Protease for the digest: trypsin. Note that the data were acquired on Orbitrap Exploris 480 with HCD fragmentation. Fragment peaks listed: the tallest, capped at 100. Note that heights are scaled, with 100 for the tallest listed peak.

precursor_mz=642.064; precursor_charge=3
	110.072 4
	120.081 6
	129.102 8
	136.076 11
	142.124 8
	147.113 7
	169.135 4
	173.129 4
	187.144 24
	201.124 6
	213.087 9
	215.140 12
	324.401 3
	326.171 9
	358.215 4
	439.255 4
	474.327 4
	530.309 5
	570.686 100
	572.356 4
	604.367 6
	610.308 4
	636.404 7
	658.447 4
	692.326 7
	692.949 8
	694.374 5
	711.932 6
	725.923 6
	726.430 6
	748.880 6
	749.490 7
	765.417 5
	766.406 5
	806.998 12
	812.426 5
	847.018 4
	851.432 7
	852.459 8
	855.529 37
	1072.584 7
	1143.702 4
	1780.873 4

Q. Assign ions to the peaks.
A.
129.102	y1-H2O+
147.113	y1+
187.144	y3++
215.140	b2+
326.171	internal PDI
439.255	internal PDII
474.327	y4+
570.686	y15+++
572.356	y10++
604.367	y16+++
636.404	y11++
658.447	y6+
692.949	y12++
725.923	b13++
726.430	b13++ iso1
749.490	y13++
806.998	y14++
847.018	y15-NH3++
855.529	y15++
1143.702	y10+

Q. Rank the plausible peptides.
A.
1) LTPDIIKELDKAITIIK (confidence 99%)